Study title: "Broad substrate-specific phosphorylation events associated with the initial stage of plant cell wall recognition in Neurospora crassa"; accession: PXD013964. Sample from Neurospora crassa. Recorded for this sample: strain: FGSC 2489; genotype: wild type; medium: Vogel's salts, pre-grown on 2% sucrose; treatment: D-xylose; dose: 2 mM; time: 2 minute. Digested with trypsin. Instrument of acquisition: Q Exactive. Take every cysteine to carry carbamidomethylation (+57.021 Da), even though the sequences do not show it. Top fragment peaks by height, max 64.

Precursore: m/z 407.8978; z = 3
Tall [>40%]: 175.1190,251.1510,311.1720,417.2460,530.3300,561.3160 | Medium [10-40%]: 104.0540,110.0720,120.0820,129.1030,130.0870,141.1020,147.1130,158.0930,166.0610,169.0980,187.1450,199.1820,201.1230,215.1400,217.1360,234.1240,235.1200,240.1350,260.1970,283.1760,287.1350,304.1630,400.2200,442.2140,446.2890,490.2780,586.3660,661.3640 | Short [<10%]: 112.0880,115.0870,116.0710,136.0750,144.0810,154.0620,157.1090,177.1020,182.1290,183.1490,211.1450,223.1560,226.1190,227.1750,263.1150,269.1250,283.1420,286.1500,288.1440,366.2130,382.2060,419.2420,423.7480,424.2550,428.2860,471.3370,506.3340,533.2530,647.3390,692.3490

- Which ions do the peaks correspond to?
  y1+ at 175.12, y2+ at 304.16, y3+ at 417.25, y4+ at 530.33, y5+ at 661.36, b2+ at 251.15, b4+ at 419.24, b5+ at 490.28, b6+ at 561.32, b7+ at 692.35, y1-H2O+ at 157.11, y1-NH3+ at 158.09, y2-H2O+ at 286.15, y2-NH3+ at 287.14, y3-NH3+ at 400.22, a2+ at 223.16, PA-CO internal at 141.10, PA internal at 169.10, LL-CO internal at 199.18, LL internal at 227.18, HP internal at 235.12, PAA internal at 240.14, PAAA internal at 311.17, PAAAM internal at 442.21, imm M at 104.05, imm H at 110.07, imm R-NH3 at 112.09

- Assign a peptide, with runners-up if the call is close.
  1. IHPAAAMLLER: 99%

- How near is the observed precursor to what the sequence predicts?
  The expected m/z is 407.8973, making the error +1.3 ppm.